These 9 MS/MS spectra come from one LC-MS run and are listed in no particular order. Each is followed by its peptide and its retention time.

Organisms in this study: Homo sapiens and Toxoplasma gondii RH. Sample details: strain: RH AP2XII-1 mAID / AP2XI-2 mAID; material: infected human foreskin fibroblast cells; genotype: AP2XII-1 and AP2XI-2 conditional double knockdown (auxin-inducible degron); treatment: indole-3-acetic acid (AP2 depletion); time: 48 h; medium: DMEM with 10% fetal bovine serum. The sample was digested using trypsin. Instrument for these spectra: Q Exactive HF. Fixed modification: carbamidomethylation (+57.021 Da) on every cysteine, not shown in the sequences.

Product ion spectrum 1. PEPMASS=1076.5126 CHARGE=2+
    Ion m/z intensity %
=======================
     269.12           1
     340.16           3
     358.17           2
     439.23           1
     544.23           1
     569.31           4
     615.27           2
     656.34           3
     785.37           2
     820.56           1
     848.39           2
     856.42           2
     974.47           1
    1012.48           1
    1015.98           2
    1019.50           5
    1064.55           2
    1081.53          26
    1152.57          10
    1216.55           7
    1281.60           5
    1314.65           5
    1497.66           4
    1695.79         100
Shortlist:
* ANTAVPTSEEAPQAESPPEAR (prob. 0.99)
Ion assignments: 269.12: b3-H2O; 340.16: b4-H2O; 358.17: b4; 439.23: b5-H2O; 544.23: internal PTSEE; 569.31: y5; 615.27: internal PTSEEA; 656.34: y6; 785.37: y7; 848.39: y16++; 856.42: y8; 1081.53: y10; 1152.57: y11; 1281.60: y12; 1695.79: y16
Eluted at 51.3 min

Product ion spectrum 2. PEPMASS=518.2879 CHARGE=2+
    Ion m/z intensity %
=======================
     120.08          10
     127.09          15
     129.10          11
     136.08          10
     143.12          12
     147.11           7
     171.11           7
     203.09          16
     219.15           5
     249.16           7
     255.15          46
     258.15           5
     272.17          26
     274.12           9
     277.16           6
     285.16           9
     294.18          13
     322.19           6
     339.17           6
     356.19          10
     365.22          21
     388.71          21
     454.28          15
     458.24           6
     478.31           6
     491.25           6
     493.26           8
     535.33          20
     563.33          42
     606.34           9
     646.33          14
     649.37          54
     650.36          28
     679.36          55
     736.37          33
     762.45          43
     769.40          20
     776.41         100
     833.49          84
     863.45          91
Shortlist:
* AMALNGIAFK (prob. 0.99)
Ion assignments: 120.08: imm. F; 129.10: y1-H2O; 147.11: y1; 203.09: b2; 274.12: b3; 277.16: y2-NH3; 285.16: internal LNG; 294.18: y2; 356.19: internal ALNG; 365.22: y3; 478.31: y4; 535.33: y5; 649.37: y6; 762.45: y7; 833.49: y8
Eluted at 115.5 min

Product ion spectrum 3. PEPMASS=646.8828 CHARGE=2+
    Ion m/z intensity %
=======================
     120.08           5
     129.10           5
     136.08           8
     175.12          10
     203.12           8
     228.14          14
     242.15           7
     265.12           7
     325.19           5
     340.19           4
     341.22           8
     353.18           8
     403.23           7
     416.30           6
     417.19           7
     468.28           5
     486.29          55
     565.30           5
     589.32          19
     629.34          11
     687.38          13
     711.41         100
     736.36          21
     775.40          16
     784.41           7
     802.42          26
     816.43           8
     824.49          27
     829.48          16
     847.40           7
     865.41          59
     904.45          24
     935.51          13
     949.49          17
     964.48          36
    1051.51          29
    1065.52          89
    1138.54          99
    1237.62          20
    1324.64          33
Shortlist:
* VQLQIPQPIEK (prob. 0.99)
Ion assignments: 129.10: y1-H2O; 228.14: b2; 340.19: internal PIE; 341.22: b3; 468.28: y4-H2O; 486.29: y4; 565.30: internal PQPIE; 711.41: y6; 824.49: y7
Eluted at 107.7 min

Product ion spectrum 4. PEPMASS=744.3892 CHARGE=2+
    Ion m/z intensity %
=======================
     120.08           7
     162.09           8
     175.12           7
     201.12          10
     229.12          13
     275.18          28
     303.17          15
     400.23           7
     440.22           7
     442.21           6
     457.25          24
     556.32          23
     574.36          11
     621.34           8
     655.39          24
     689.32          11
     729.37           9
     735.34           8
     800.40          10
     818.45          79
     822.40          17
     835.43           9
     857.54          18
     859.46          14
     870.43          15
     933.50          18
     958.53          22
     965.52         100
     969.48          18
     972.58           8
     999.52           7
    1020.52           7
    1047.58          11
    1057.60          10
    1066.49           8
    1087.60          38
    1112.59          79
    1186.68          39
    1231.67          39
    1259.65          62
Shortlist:
* VEFFFYVVGPQR (prob. 0.99)
Ion assignments: 120.08: imm. F; 175.12: y1; 201.12: a2; 229.12: b2; 400.23: y3; 440.22: y4-NH3; 442.21: internal FFF; 457.25: y4; 556.32: y5; 655.39: y6; 818.45: y7; 965.52: y8; 1112.59: y9; 1259.65: y10
Eluted at 244.4 min

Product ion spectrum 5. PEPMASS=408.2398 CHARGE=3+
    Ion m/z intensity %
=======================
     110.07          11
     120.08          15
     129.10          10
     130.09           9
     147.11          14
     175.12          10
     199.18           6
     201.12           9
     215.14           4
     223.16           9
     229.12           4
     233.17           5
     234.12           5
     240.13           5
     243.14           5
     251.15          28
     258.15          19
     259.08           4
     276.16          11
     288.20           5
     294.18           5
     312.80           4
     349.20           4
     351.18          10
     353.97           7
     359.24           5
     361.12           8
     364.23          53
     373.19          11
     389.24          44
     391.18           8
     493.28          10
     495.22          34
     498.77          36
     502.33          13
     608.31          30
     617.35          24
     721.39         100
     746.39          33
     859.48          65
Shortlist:
* LLHLEDILEK (prob. 0.99)
Ion assignments: 110.07: imm. H; 129.10: y1-H2O; 130.09: y1-NH3; 147.11: y1; 199.18: a2; 201.12: internal DI-CO; 215.14: internal LE-CO; 223.16: internal LH-CO; 229.12: internal DI; 243.14: internal LE; 251.15: internal LH; 258.15: y2-H2O; 276.16: y2; 364.23: b3; 389.24: y3; 493.28: internal LHLE; 495.22: internal HLED; 498.77: y8++; 502.33: y4; 617.35: y5; 721.39: b6; 746.39: y6; 859.48: y7
Eluted at 166.9 min

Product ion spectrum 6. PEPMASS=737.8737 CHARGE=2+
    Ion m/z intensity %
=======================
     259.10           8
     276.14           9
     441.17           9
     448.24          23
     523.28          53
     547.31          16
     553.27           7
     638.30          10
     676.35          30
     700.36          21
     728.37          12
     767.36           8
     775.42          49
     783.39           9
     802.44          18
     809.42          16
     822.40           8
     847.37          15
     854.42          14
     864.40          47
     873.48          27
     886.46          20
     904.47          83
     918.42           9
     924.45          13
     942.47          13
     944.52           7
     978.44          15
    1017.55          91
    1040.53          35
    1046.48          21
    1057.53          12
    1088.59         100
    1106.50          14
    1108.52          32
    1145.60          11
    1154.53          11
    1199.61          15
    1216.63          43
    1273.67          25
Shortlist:
* SNGQALEVEVTAEK (prob. 0.99)
Ion assignments: 259.10: b3; 441.17: b5-NH3; 448.24: y4; 547.31: y5; 553.27: b6-H2O; 676.35: y6; 775.42: y7; 886.46: y8-H2O; 904.47: y8; 1017.55: y9; 1088.59: y10; 1199.61: b12; 1273.67: y12
Eluted at 60.0 min

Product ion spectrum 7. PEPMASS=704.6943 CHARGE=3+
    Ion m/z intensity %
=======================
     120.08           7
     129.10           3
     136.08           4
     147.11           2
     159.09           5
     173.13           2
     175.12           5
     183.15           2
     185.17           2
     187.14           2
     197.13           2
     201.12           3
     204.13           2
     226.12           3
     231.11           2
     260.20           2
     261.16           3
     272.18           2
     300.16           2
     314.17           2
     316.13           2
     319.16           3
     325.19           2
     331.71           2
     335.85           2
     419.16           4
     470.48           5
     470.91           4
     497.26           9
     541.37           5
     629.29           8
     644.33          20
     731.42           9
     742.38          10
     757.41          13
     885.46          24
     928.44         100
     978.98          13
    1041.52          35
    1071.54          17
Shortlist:
* RDEEVIADLWQIFHNAR (prob. 0.99)
Ion assignments: 120.08: imm. F; 159.09: imm. W; 175.12: y1; 261.16: internal IF; 300.16: internal IAD; 497.26: y4; 629.29: b5; 644.33: y5; 742.38: b6; 757.41: y6; 885.46: y7; 928.44: b8; 1041.52: b9
Eluted at 307.2 min

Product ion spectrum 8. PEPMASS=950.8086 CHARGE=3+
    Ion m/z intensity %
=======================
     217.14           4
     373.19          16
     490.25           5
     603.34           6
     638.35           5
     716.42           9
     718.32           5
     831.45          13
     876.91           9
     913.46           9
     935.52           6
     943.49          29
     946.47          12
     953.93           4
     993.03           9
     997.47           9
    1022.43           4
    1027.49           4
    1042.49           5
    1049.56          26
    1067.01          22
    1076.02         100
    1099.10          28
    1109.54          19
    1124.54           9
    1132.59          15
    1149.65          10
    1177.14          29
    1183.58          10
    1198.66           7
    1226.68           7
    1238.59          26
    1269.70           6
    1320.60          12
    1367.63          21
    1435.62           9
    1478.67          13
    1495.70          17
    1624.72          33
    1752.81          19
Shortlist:
* IMQIVDPSTLKEQEEYDDLLEDVK (prob. 0.99)
Ion assignments: 217.14: a2; 373.19: b3; 490.25: y4; 603.34: y5; 716.42: y6; 831.45: y7; 876.91: y14++; 946.47: y8; 1027.49: y17++; 1067.01: y18-H2O++; 1076.02: y18++; 1109.54: y9; 1124.54: b19++; 1226.68: b11; 1238.59: y10; 1367.63: y11; 1478.67: y12-NH3; 1495.70: y12; 1624.72: y13; 1752.81: y14
Eluted at 227.7 min

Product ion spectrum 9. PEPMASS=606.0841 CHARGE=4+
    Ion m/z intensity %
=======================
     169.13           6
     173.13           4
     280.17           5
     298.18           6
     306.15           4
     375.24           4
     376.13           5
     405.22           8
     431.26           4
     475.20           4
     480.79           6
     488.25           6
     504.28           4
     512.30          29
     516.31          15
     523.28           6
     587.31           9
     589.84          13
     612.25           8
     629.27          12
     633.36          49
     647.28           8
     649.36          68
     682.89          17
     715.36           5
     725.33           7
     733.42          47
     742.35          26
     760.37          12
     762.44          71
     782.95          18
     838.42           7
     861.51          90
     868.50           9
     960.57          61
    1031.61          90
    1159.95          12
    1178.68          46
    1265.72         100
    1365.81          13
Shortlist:
* TNCVATLPVTVSFAVVLHHVTR (prob. 0.99)
Ion assignments: 280.17: internal PVT-H2O; 298.18: internal PVT; 306.15: internal SFA; 375.24: y3; 376.13: b3; 405.22: internal VSFA; 431.26: y7++; 475.20: b4; 480.79: y8++; 512.30: y4; 516.31: y9++; 589.84: y10++; 629.27: b6-H2O; 633.36: y11++; 647.28: b6; 649.36: y5; 682.89: y12++; 733.42: y13++; 742.35: b7-H2O; 760.37: b7; 762.44: y6; 782.95: y14++; 861.51: y7; 960.57: y8; 1031.61: y9; 1178.68: y10; 1265.72: y11
Eluted at 287.4 min